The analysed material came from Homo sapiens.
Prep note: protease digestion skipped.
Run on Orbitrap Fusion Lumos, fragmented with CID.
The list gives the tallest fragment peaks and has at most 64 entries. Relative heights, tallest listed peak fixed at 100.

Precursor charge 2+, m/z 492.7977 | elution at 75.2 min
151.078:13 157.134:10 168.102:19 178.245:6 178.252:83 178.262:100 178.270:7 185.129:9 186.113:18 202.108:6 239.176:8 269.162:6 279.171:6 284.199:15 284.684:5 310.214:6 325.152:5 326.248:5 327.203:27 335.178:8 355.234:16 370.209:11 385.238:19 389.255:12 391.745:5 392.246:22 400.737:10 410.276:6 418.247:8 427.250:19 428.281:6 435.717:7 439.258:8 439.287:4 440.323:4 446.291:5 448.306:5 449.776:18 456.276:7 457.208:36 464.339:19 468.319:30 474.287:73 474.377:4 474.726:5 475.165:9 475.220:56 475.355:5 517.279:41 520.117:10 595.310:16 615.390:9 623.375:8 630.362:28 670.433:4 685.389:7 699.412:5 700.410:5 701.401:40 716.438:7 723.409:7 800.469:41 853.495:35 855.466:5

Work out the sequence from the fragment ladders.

Converting the precursor at m/z 492.7977 (2+) to neutral mass gives 983.581 Da.

The y series is read from the C-terminus and starts from water plus a proton (19.018):
y2 269.162: +250.144 = a gap, perhaps H + L/I
y3 370.209: +101.047 = T
y4 517.279: +147.070 = F
y5 630.362: +113.083 = L/I
y6 701.401: +71.039 = A
y7 800.469: +99.068 = V
Taking the last y ion from MH+ leaves 184.12 = a gap, perhaps A + L/I

Reading the b ions from the N-terminus, with a proton (1.007) as the start:
b2 185.129: +184.122 = a gap, perhaps A + L/I
b3 284.199: +99.070 = V
b4 355.234: +71.035 = A
b5 468.319: +113.085 = L/I
b6 615.390: +147.071 = F
b7 716.438: +101.048 = T
b8 853.495: +137.057 = H
Taking water and the last b ion from MH+ leaves 113.08 = L/I

Result: {184.122}VALFTHL, incomplete where a mass is shown. I and L are not distinguished.

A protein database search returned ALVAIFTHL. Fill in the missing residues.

184.122 = AL (calculated 184.121)
Its calculated mass is 983.580 Da, and the precursor gives 983.581.

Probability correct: 0.99
Explained peaks: 157.134: a2; 185.129: b2; 269.162: y2; 284.199: b3; 355.234: b4; 370.209: y3; 400.737: y7^2; 418.247: b8-H2O^2; 427.250: b8^2; 440.323: a5; 468.319: b5; 517.279: y4; 615.390: b6; 630.362: y5; 701.401: y6; 716.438: b7; 800.469: y7; 853.495: b8